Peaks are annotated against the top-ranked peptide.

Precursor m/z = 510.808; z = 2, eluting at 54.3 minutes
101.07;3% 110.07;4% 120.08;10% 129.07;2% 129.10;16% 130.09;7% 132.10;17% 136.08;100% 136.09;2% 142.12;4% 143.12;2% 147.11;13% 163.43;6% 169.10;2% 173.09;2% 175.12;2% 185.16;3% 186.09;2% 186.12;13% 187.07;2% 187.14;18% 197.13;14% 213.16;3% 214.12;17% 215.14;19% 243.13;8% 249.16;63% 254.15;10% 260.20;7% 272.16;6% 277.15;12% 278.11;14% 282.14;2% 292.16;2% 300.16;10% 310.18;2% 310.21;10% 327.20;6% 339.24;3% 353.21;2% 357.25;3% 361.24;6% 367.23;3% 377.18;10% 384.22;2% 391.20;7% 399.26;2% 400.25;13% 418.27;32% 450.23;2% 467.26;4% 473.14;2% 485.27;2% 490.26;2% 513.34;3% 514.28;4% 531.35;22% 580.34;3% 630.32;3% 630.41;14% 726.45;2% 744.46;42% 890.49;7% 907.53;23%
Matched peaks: [(147.11, "y1"), (260.20, "y2"), (361.24, "y3"), (418.27, "y4"), (531.35, "y5"), (630.41, "y6"), (744.46, "y7"), (907.53, "y8"), (277.15, "b2"), (391.20, "b3"), (129.10, "y1-H2O"), (130.09, "y1-NH3"), (400.25, "y4-H2O"), (513.34, "y5-H2O"), (726.45, "y7-H2O"), (890.49, "y8-NH3"), (249.16, "a2"), (185.16, "VI-CO internal"), (186.12, "NV-CO internal"), (187.14, "TI-CO internal"), (197.13, "TI-H2O internal"), (213.16, "VI internal"), (214.12, "NV internal"), (215.14, "TI internal"), (254.15, "IGT-H2O internal"), (272.16, "IGT internal"), (278.11, "YN internal"), (327.20, "NVI internal"), (377.18, "YNV internal"), (384.22, "NVIG internal"), (136.08, "immonium Y")]
Top candidate: IYNVIGTIK (99%)
Modified residues: none
Molecular formula: C48H81N11O13
Theoretical neutral mass: 1019.6015 Da
Cleavages seen: 8 of 8
Measured neutral mass: 1019.601 Da
Order taken from the database: none

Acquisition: Sample: Sus scrofa domesticus. The protease used was trypsin. The experiment used Q Exactive as its mass spectrometer.